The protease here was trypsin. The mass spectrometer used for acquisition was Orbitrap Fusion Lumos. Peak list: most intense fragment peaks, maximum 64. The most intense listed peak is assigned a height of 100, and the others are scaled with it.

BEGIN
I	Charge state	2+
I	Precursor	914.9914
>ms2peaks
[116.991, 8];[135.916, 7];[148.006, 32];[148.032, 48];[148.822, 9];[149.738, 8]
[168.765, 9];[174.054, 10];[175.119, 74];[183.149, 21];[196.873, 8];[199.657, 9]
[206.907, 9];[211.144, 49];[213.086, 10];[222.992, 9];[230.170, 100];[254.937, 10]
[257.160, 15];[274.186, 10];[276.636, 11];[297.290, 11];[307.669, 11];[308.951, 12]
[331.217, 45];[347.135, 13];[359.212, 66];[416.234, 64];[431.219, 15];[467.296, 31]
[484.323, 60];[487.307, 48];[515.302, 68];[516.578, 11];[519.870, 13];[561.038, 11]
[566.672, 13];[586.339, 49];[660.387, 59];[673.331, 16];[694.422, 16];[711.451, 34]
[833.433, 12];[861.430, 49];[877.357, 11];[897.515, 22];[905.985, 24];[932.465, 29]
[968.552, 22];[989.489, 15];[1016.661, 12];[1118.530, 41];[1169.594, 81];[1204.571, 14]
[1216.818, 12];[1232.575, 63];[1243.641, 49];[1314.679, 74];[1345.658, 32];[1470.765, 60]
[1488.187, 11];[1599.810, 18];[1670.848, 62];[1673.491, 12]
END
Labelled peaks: 175.12 y1 +R, 274.19 y2 +V, 484.32 y4 +PL, 711.45 y6 +NL, 897.52 y8 +GE, 1243.64 y11 +GW[Oxidation]S, 1314.68 y12 +A, 1470.77 y14 +GV, 359.21 b1 +[TMT6plex]-E, 416.23 b2 +G, 515.30 b3 +V, 586.34 b4 +A, 932.47 b7 +GW[Oxidation]S, 989.49 b8 +G, 1118.53 b9 +E, 1232.58 b10 +N, 1345.66 b11 +L, 257.16 y2-NH3, 467.30 y4-NH3, 694.42 y6-NH3, 1169.59 y10-NH3, 331.22 a1, 487.31 a3, 1204.57 a10, 905.99 precursor-H2O^2, 183.15 LP-CO internal, 211.14 LP internal, 347.14 GW[Oxidation]S internal, 230.17 cleaved tag
Assignment: [TMT6plex]-EGVAGW[Oxidation]SGENLPLVR, 70%
Measured neutral mass: 1827.968 Da